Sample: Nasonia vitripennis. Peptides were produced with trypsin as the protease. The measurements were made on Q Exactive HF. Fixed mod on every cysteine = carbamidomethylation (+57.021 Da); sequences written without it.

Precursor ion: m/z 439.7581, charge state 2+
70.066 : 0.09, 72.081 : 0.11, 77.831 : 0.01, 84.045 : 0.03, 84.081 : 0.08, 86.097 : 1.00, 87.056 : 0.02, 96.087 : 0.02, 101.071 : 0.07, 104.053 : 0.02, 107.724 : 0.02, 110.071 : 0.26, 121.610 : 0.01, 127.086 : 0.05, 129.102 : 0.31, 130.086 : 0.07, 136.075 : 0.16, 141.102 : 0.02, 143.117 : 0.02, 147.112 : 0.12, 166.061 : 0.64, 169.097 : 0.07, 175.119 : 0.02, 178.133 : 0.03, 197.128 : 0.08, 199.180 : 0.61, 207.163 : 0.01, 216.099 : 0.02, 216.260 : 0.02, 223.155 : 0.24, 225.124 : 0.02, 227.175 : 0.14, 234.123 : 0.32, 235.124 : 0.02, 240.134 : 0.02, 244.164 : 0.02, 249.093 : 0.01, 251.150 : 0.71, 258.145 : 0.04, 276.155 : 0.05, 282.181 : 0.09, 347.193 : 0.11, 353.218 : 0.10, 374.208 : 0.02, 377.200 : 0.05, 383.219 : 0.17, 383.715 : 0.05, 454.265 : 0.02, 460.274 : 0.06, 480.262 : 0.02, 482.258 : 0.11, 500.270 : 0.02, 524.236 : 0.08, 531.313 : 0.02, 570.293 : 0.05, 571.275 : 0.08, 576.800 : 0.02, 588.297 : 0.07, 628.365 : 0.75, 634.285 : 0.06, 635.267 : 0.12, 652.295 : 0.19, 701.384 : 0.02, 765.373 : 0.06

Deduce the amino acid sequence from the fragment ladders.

The precursor sits at m/z 439.7581 with charge 2+, so the neutral mass is 877.502 Da.

From a start of water plus a proton (19.018), the y ions read from the C-terminal end:
y1 147.112: +128.094 = K
y2 276.155: +129.043 = E
y3 347.193: +71.038 = A
y4 460.274: +113.081 = L/I
y5 531.313: +71.039 = A
y6 628.365: +97.052 = P
From the last y ion up to MH+: 250.14 = tentatively H + L/I, order unknown

That gives [gap 250.14]PALAEK; these steps do not settle the rest. L stands for leucine or isoleucine, which have the same mass.

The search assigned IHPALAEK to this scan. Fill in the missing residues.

250.14 Da is IH, whose residues add up to 250.143.
Total: 877.502 Da calculated, 877.502 Da from the precursor.

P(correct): 99%
Peaks accounted for: 86.10: imm(L/I), 628.37: y6, 251.15: b2, 129.10: y1-H2O, 110.07: imm(H), 223.16: a2, 383.22: y7^2, 147.11: y1, 482.26: int(PALAE), 347.19: y3, 353.22: int(PALA), 70.07: imm(P), 282.18: int(PAL), 84.08: imm(K-NH3), 130.09: y1-NH3, 169.10: int(PA), 460.27: y4, 276.16: y2, 258.15: y2-H2O, 84.05: imm(E-H2O), 531.31: y5, 374.21: y7-H2O^2, 141.10: int(PA-CO)